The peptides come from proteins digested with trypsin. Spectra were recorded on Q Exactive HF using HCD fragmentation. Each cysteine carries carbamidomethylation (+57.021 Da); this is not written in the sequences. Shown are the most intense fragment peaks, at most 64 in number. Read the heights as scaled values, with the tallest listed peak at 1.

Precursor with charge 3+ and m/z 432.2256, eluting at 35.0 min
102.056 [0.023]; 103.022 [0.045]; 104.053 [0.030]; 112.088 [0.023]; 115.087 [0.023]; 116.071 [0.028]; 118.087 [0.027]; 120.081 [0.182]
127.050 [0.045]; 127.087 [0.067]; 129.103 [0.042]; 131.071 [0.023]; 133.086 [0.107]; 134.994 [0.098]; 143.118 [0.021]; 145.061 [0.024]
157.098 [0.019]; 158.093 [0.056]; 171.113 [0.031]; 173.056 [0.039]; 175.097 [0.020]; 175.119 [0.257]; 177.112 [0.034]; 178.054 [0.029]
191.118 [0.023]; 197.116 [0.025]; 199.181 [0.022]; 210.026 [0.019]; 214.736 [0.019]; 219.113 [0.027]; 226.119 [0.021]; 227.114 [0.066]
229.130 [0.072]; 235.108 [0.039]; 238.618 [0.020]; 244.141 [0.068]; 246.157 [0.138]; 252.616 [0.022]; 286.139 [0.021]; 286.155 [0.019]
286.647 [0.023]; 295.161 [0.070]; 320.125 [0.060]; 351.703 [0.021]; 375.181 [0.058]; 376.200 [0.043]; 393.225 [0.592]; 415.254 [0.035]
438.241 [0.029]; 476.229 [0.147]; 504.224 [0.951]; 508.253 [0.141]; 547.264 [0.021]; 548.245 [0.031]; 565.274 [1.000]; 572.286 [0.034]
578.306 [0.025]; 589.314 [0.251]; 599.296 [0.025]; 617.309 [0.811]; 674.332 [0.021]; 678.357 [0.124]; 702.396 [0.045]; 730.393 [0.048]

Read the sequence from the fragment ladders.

Precursor at m/z 432.2256 and 3+, hence neutral mass 1293.655 Da.

From the C-terminus, the y series, with water plus one proton (19.018) as its origin:
y1 175.119: +156.101 = R
y2 246.157: +71.038 = A
y3 393.225: +147.068 = F
y4 508.253: +115.028 = D
y5 565.274: +57.021 = G
y6 678.357: +113.083 = L/I
Gap between the last y ion and the whole peptide (MH+): 616.31 = a gap that this step does not resolve

b ladder, read from the N-terminal end, beginning with a proton (1.007):
b2 244.141: +243.134 = possibly D + K, or R + S
b3 375.181: +131.040 = M
b4 504.224: +129.043 = E
b5 617.309: +113.085 = L/I
b6 730.393: +113.084 = L/I

Sequence with mass gaps: [gap 243.134]MELLGDFAR. Mass does not tell L from I, so L stands for either.

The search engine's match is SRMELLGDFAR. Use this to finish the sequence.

SR accounts for the 243.134 gap (calc. 243.133).
Its calculated mass is 1293.650 Da, and the precursor gives 1293.655.

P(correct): 0.99
Interpreted peaks: 175.119 y1, 246.157 y2, 393.225 y3, 197.116 y3 2+, 508.253 y4, 565.274 y5, 678.357 y6, 244.141 b2, 375.181 b3, 504.224 b4, 252.616 b4 2+, 617.309 b5, 730.393 b6, 158.093 y1-NH3, 229.130 y2-NH3, 376.200 y3-NH3, 547.264 y5-H2O, 548.245 y5-NH3, 227.114 b2-NH3, 599.296 b5-H2O, 476.229 a4, 589.314 a5, 702.396 a6, 143.118 int(LG-CO), 145.061 int(GD-CO), 171.113 int(LG), 173.056 int(GD), 191.118 int(FA-CO), 219.113 int(FA), 286.139 int(LGD), 320.125 int(GDF), 102.056 imm. E, 104.053 imm. M, 112.088 imm. R-NH3, 120.081 imm. F